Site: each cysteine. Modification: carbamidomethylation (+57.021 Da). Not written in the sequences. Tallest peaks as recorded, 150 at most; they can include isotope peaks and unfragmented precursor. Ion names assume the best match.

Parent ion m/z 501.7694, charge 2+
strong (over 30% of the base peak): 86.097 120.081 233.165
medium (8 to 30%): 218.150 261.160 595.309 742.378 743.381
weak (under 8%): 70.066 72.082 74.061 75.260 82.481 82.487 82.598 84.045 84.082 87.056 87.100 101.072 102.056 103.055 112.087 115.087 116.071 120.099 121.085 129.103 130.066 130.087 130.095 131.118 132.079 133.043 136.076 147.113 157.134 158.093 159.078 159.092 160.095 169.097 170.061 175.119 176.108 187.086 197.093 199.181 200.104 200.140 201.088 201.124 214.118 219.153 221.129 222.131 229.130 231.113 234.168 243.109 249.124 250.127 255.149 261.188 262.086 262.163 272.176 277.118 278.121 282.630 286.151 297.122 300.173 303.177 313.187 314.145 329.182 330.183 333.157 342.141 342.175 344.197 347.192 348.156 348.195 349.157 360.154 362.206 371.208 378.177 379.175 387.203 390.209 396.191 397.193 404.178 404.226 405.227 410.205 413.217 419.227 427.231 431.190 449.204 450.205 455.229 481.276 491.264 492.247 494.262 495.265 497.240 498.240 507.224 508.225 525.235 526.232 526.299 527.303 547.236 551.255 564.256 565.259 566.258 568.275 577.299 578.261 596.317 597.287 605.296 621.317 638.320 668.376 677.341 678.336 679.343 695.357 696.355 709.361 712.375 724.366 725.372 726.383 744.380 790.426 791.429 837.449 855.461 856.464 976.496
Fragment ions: {"147.113": "y1", "218.150": "y2", "347.192": "y3", "494.262": "y4", "595.309": "y5", "742.378": "y6", "855.461": "y7", "261.160": "b2", "129.103": "y1-H2O", "130.087": "y1-NH3", "200.140": "y2-H2O", "201.124": "y2-NH3", "329.182": "y3-H2O", "577.299": "y5-H2O", "724.366": "y6-H2O", "837.449": "y7-H2O", "419.227": "y7-H2O++", "491.264": "b4-H2O", "233.165": "a2", "201.088": "EA internal", "221.129": "FT-CO internal", "231.113": "FT-H2O internal", "249.124": "FT internal", "277.118": "FE internal", "344.197": "LFT-H2O internal", "348.156": "FEA internal", "362.206": "LFT internal", "396.191": "FTF internal", "449.204": "TFEA internal", "525.235": "FTFE internal", "74.061": "imm(T)", "84.045": "imm(E-H2O)", "84.082": "imm(K-NH3)", "86.097": "imm(L/I)", "102.056": "imm(E)", "120.081": "imm(F)", "87.100": "imm(L/I) 13C", "121.085": "imm(F) 13C", "219.153": "y2 13C", "222.131": "FT-CO internal 13C", "234.168": "a2 13C", "250.127": "FT internal 13C", "262.163": "b2 13C", "278.121": "FE internal 13C", "330.183": "y3-H2O 13C", "348.195": "y3 13C", "349.157": "FEA internal 13C", "397.193": "FTF internal 13C", "450.205": "TFEA internal 13C", "495.265": "y4 13C", "596.317": "y5 13C", "725.372": "y6-H2O 13C", "743.381": "y6 13C", "744.380": "y6 13C2", "856.464": "y7 13C"}
Potential peptides:
1. FLFTFEAK	99%
Modifications: none
Precursor mass error: +2.0 ppm
Matched intensity: 78%
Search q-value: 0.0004
Order not shown by the fragments: none

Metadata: Protease for the digest: trypsin. How were the ions fragmented? By HCD.